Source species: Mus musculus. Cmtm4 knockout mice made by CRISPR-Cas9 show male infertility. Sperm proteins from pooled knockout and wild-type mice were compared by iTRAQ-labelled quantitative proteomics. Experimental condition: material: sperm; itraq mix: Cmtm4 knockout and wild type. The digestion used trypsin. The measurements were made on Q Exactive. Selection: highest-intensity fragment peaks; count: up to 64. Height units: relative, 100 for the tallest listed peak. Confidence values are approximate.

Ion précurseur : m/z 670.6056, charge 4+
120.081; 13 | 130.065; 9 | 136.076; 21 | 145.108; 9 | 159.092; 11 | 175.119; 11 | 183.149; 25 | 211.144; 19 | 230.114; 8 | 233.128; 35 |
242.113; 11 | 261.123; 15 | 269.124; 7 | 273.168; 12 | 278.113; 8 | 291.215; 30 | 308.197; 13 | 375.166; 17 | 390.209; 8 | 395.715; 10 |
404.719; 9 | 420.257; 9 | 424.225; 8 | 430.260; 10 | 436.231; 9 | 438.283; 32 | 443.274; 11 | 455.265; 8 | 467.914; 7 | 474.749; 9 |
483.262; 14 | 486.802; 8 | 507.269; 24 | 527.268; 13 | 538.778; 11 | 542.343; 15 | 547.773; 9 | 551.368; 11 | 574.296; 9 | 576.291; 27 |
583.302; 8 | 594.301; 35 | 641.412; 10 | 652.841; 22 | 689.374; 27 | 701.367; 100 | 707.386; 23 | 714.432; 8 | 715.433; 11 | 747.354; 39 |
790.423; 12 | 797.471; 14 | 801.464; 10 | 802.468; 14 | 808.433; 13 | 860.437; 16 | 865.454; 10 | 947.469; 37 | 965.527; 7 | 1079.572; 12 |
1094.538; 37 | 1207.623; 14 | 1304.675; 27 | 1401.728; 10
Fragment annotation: 701.37 y12(2+), 747.35 y6, 947.47 y8, 594.30 b4, 576.29 b4-H2O, 689.37 b5-H2O, 1304.68 y11, 183.15 int LP-CO, 507.27 b3, 707.39 b5, 652.84 y11(2+), 136.08 imm(Y), 211.14 int LP, 860.44 y7, 1207.62 y10, 808.43 b6, 120.08 imm(F), 527.27 y4, 308.20 int LPP, 790.42 b6-H2O, 273.17 b1, 175.12 y1, 865.45 b7, 1401.73 y12, 145.11 tag ion, 436.23 b2, 547.77 y9(2+), 230.11 int TQ, 390.21 y3, 455.27 int PPLF, 467.91 y12(3+)
Sequence: [+144.1021]-QYASLTGTQALPPLFSLGYHQSR
Posterior probability: 0.99
Other candidates: none found
Calculated mass: 2678.3938 Da
Intensity explained: 59%
Bonds covered: 17 of 22
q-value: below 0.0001
Source protein: Neutral alpha-glucosidase AB (Ganab, Q8BHN3)
Taxon: Mus musculus
Precursor neutral mass: 2678.393 Da
Order not shown by the fragments: T8-L11, G18-Y19, Q21-S22